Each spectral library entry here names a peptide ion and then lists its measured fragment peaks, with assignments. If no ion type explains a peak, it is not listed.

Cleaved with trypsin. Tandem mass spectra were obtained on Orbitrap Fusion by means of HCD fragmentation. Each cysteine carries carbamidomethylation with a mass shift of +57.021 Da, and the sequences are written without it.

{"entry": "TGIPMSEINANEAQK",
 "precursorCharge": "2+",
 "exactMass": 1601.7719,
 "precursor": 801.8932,
 "mz_values": [147.112,159.076,257.160,258.144,272.160,275.171,316.132,346.208,445.174,558.258,589.293,657.808,660.331,666.315,774.373,887.456,1016.498,1103.532,1217.552,1234.571,1314.605,1331.624],
 "intensity_values": [411,259,113,175,139,214,312,373,410,156,255,117,191,569,526,404,276,999,112,285,134,670],
 "annotation": ["y1","b2","y2-H2O","y2-NH3","b3","y2","internal PMS","y3","internal PMSE","internal PMSEI","y5","y12-NH3++","y6","y12++","y7","y8","y9","y10","y11-NH3","y11","y12-NH3","y12"]}
Conf.: 99%

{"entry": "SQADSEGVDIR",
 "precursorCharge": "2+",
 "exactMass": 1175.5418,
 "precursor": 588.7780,
 "mz_values": [175.118,199.071,216.097,287.134,288.203,385.136,403.229,559.319,775.393,890.419,961.456],
 "intensity_values": [231,133,999,147,792,91,105,239,367,326,701],
 "annotation": ["y1","b2-NH3","b2","b3","y2","b4-NH3","y3","y5","y7","y8","y9"]}
Conf.: 99%

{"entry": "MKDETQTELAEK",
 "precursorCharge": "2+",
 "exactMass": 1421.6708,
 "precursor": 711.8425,
 "mz_values": [129.102,130.086,147.112,258.145,260.143,276.155,347.192,460.277,589.320,646.322,690.365,919.469,1048.513,1163.542],
 "intensity_values": [999,251,350,111,80,79,89,70,55,83,88,83,78,226],
 "annotation": ["y1-H2O","y1-NH3","y1","y2-H2O","b2","y2","y3","y4","y5","y11++","y6","y8","y9","y10"]}
Conf.: 99%

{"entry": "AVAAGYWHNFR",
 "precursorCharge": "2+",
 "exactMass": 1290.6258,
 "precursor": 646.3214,
 "mz_values": [120.080,136.075,143.118,159.092,171.112,175.119,242.149,561.268,573.288,759.367,979.452,1050.488,1121.525],
 "intensity_values": [757,999,781,231,490,595,342,244,301,247,402,243,315],
 "annotation": ["imm F","imm Y","a2","imm W","b2","y1","b3","y9++","y4","y5","y7","y8","y9"]}
Conf.: 98%